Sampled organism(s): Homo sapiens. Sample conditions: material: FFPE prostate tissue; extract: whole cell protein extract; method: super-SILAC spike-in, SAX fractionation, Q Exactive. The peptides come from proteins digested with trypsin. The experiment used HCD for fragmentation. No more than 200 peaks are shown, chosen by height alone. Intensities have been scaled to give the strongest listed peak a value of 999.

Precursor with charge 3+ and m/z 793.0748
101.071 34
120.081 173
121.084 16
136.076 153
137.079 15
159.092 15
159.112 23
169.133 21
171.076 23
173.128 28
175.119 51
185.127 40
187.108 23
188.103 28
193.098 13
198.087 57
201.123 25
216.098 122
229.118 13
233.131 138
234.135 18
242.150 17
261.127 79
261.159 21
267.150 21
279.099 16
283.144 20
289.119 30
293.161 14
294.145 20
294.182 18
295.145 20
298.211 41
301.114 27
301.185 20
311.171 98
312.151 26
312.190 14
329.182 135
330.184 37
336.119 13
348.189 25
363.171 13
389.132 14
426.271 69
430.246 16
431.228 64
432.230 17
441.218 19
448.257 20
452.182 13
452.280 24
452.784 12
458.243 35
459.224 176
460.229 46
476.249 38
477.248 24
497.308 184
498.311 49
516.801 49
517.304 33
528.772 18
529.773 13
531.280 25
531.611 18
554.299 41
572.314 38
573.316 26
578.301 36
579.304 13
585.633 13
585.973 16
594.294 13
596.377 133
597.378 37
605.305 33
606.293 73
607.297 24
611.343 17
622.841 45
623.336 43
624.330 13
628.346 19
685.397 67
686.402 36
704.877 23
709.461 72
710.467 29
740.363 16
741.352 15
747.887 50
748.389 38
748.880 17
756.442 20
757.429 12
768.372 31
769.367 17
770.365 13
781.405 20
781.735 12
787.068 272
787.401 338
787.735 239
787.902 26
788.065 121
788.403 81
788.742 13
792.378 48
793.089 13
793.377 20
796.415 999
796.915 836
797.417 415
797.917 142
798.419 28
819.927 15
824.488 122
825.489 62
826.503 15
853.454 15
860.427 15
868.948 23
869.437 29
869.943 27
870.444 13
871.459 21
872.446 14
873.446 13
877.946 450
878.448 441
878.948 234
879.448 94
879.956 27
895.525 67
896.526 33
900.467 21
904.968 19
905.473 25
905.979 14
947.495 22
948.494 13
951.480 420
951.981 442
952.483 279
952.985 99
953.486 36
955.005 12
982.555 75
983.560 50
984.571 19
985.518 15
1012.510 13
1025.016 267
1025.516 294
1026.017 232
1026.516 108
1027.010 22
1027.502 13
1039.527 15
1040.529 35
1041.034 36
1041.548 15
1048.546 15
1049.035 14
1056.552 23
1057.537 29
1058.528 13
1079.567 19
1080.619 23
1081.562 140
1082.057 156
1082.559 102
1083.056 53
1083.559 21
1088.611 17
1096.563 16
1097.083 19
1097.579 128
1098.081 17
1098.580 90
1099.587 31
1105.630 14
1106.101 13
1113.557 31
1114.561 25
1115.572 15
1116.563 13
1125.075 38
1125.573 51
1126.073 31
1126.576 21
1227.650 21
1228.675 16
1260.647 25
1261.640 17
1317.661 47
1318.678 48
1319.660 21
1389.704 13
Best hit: QSLFFYPSYPDEVRGVFAVR (99%)
Mods: none
Theoretical neutral mass: 2376.1903 Da
Share of listed intensity explained: 70%
From protein: Arylsulfatase A (ARSA, P15289)
Location: 371-390
Organism: Homo sapiens
Stretches of unproven order: S8-Y9, P10-D11, V13-V19
Assignments: 101.071 a1 | 120.081 imm F | 121.084 imm F iso1 | 136.076 imm Y | 137.079 imm Y iso1 | 173.128 SL-CO internal | 175.119 y1 | 188.103 a2 | 198.087 b2-H2O | 201.123 SL internal | 216.098 b2 | 229.118 EV internal | 261.159 LF internal | 267.150 FF-CO internal | 295.145 FF internal | 301.185 a3 | 311.171 b3-H2O | 329.182 b3 | 330.184 b3 iso1 | 348.189 SLF internal | 448.257 a4 | 452.280 y8²⁺ | 452.784 y8²⁺ iso1 | 458.243 b4-H2O | 459.224 b4-NH3 | 460.229 b4-NH3 iso1 | 476.249 b4 | 477.248 b4 iso1 | 516.801 y9²⁺ | 517.304 y9²⁺ iso1 | 605.305 b5-H2O | 606.293 b5-NH3 | 607.297 b5-NH3 iso1 | 622.841 y11²⁺ | 747.887 y13²⁺ | 748.389 y13²⁺ iso1 | 768.372 b6-H2O | 787.068 prec-H2O³⁺ | 787.401 prec-H2O³⁺ iso1 | 787.735 prec-H2O³⁺ iso2 | 788.065 prec-H2O³⁺ iso3 | 796.415 y14²⁺ | 796.915 y14²⁺ iso1 | 797.417 y14²⁺ iso2 | 797.917 y14²⁺ iso3 | 868.948 y15-H2O²⁺ | 869.437 y15-NH3²⁺ | 869.943 y15-NH3²⁺ iso1 | 870.444 y15-NH3²⁺ iso2 | 877.946 y15²⁺ | 878.448 y15²⁺ iso1 | 878.948 y15²⁺ iso2 | 879.448 y15²⁺ iso3 | 951.480 y16²⁺ | 951.981 y16²⁺ iso1 | 952.483 y16²⁺ iso2 | 952.985 y16²⁺ iso3 | 1025.016 y17²⁺ | 1025.516 y17²⁺ iso1 | 1026.017 y17²⁺ iso2 | 1026.516 y17²⁺ iso3 | 1081.562 y18²⁺ | 1082.057 y18²⁺ iso1 | 1082.559 y18²⁺ iso2 | 1083.056 y18²⁺ iso3 | 1125.075 y19²⁺ | 1125.573 y19²⁺ iso1 | 1126.073 y19²⁺ iso2 | 1126.576 y19²⁺ iso3 | 1227.650 y11-NH3